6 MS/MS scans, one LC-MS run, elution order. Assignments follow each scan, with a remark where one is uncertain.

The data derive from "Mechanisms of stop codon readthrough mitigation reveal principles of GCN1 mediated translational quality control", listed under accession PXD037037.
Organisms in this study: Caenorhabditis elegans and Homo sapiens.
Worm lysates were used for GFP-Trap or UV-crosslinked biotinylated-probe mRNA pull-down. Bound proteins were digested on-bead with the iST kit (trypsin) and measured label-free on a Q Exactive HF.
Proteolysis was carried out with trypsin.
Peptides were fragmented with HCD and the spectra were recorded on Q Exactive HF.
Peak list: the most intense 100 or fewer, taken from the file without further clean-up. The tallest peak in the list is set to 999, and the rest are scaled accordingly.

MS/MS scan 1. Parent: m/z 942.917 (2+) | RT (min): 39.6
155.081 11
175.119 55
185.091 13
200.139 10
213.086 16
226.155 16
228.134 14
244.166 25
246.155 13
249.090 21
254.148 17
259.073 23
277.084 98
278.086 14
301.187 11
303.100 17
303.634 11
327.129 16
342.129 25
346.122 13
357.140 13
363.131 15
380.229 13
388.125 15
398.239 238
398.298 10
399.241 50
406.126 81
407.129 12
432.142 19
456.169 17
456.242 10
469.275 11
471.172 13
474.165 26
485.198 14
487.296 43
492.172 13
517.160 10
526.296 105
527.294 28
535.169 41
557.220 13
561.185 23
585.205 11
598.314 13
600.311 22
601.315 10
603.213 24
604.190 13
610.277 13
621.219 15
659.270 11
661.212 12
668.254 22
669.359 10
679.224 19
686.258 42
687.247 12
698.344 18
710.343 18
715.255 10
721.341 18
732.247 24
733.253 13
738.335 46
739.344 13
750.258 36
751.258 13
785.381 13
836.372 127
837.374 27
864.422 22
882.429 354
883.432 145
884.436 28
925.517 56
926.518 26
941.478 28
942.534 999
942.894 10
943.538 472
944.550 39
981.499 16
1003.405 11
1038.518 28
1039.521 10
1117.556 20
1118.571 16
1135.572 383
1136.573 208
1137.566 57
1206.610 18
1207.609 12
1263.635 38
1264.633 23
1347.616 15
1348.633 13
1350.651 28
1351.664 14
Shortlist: {"M(+15.99)EEESGAPGVPSGN(+0.98)GAPGPK": "98%"}
Calculated monoisotopic mass: 1883.8207 Da; Bond coverage: 16 of 19; Precursor neutral mass: 1883.819 Da
Assigned peaks: y13 1135.572 | y10 882.429 | y4 398.239 | y13 13C 1136.573 | y10 13C 883.432 | y6 526.296 | b2 277.084 | b3 406.126 | y4 13C 399.241 | b7-CH4SO 686.258 | b4 535.169 | y15 1263.635 | b7 750.258 | y16 1350.651 | y10 13C2 884.436 | y12 1038.518 | b3-CH4SO 342.129 | y2 244.166 | b7-H2O 732.247 | b2-H2O 259.073 | y15 13C 1264.633 | y10-H2O 864.422 | a2 249.090 | y13-H2O 1117.556 | b6 679.224 | y14 1206.610 | y8 698.344 | PGV internal 254.148 | y2-H2O 226.155 | b2-CH4SO 213.086 | y11 981.499 | PSGN(+0.98)GA internal 485.198 | y16 13C 1351.664 | b2 13C 278.086 | y9 785.381 | PSGN(+0.98) internal 357.140 | PS internal 185.091 | b4-CH4SO 471.172 | y4-H2O 380.229 | b7 13C 751.258 | b7-H2O 13C 733.253 | b5-H2O 604.190 | EES internal 346.122 | y14 13C 1207.609 | b6-H2O 661.212 | b3 13C 407.129 | y3 301.187 | b10 1003.405 | PG internal 155.081 | y5 469.275 | y12 13C 1039.521 | b4-H2O 517.160

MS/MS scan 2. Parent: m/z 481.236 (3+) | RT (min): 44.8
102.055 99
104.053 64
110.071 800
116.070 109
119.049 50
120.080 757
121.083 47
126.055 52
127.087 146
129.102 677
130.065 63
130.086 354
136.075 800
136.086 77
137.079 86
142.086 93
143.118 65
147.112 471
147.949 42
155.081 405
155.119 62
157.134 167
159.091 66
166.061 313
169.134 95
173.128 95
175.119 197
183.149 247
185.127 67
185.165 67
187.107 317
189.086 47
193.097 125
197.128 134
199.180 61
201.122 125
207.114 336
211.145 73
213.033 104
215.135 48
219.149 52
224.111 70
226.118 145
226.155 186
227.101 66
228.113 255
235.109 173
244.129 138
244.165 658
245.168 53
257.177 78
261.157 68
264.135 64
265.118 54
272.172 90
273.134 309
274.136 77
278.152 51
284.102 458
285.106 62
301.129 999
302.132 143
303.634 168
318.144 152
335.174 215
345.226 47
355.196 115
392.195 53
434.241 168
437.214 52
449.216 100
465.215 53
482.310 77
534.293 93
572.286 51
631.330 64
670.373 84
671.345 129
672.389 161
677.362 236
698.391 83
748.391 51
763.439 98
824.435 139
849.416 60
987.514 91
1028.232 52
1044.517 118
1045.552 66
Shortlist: {"YHPGYFGK(+58.01)VGMK": "75%"}
Precursor neutral mass: 1440.686 Da
Assigned peaks: b2 301.129 | Imm-Y 136.075 | Imm-H 110.071 | Imm-F 120.080 | y1-H2O 129.102 | y1 147.112 | y1-NH3 130.086 | a2 273.134 | y6 677.362 | y3 335.174 | y4 434.241 | y3-NH3 318.144 | b2 13C 302.132 | y7 824.435 | y9 1044.517 | Imm-Y 13C 137.079 | a2 13C 274.136 | Imm-M 104.053 | PGYF internal 465.215 | y2 278.152 | Imm-F 13C 121.083

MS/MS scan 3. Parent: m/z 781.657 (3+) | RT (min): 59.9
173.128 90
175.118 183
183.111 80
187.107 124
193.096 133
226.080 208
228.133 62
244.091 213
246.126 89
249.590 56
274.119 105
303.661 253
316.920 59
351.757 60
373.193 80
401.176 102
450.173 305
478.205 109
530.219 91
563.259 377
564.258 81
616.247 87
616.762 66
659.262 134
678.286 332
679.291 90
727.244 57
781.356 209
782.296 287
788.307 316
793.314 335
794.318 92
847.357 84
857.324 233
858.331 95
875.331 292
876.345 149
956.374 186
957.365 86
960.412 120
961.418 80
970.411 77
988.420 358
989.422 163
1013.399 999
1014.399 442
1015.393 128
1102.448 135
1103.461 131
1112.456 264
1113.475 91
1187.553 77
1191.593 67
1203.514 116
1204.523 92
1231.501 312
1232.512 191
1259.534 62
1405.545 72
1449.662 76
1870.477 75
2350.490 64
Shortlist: no peptide assigned
Precursor neutral mass: 2341.949 Da

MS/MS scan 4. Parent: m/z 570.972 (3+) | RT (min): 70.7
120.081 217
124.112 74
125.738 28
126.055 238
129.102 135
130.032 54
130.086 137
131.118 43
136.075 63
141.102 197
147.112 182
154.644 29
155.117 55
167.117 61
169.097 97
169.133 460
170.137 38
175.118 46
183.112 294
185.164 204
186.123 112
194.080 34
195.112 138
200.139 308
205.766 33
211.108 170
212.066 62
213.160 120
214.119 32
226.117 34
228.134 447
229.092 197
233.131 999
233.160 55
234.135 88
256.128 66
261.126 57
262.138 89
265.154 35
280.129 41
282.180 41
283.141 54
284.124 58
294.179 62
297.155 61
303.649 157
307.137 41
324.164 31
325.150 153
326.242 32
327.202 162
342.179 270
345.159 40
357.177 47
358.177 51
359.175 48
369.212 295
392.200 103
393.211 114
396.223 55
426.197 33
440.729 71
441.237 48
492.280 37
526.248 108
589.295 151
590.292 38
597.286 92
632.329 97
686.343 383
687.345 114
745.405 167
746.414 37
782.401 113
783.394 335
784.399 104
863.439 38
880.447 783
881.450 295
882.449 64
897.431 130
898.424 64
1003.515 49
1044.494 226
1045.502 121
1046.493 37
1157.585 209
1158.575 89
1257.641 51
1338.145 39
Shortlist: {"LNNLVLFDK(+57.02)ATYDK": "75%"}
Precursor neutral mass: 1709.894 Da
Assigned peaks: b2 228.134 | a2 200.139 | b3 342.179 | y8 1044.494 | Imm-F 120.081 | y9 1157.585 | y1 147.112 | b2-NH3 211.108 | NLV internal 327.202 | b3-NH3 325.150 | y1-NH3 130.086 | y1-H2O 129.102 | y7 897.431 | y8 13C 1045.502 | y6 782.401 | y4 526.248 | y5 597.286 | y2 262.138 | Imm-Y 136.075 | LVL internal 326.242 | b3-H2O 324.164

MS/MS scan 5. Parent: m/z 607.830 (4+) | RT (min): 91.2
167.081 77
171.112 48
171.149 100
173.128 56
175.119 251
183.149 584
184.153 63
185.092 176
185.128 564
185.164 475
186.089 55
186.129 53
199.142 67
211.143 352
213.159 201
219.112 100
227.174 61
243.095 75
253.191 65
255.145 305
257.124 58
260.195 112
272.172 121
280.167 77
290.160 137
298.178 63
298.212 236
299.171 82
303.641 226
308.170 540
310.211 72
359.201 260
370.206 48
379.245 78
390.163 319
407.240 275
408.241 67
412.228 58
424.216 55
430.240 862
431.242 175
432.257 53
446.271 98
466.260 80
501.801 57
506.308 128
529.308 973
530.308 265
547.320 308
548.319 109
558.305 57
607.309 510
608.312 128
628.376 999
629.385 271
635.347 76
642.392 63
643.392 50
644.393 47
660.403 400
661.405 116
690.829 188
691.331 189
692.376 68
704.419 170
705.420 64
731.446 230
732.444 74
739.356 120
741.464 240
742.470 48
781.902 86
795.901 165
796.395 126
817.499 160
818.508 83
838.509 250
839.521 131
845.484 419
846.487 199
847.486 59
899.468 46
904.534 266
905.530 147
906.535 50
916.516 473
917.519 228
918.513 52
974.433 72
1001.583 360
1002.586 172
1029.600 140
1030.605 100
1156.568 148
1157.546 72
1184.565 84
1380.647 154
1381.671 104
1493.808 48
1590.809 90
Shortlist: unknown
Precursor neutral mass: 2427.291 Da

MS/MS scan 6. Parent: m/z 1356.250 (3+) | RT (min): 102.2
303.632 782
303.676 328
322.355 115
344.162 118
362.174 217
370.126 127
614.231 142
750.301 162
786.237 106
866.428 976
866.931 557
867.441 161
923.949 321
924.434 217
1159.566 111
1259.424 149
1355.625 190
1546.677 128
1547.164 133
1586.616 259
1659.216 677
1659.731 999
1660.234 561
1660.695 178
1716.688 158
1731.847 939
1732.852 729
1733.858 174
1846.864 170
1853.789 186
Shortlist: {"M(+15.99)LTESGDPEEEEEEEEELVDPLTTVREQ(+0.98)C(+57.02)EQLEK": "25%", "M(+15.99)LTESGDPEEEEEEEEELVDPLTTVREQC(+57.02)EQ(+0.98)LEK": "25%"}
Precursor neutral mass: 4065.728 Da
Assigned peaks for the first candidate: y27^2+ 13C 1659.731 | y14^2+ 866.428 | y14 1731.847 | y14 13C 1732.852 | y27^2+ 1659.216 | y27^2+ 13C2 1660.234 | y14^2+ 13C 866.931 | y15^2+ 923.949 | b3 362.174 | y14 13C2 1733.858 | y15 1846.864 | b7 750.301 | PEEEE internal 614.231 | b3-H2O 344.162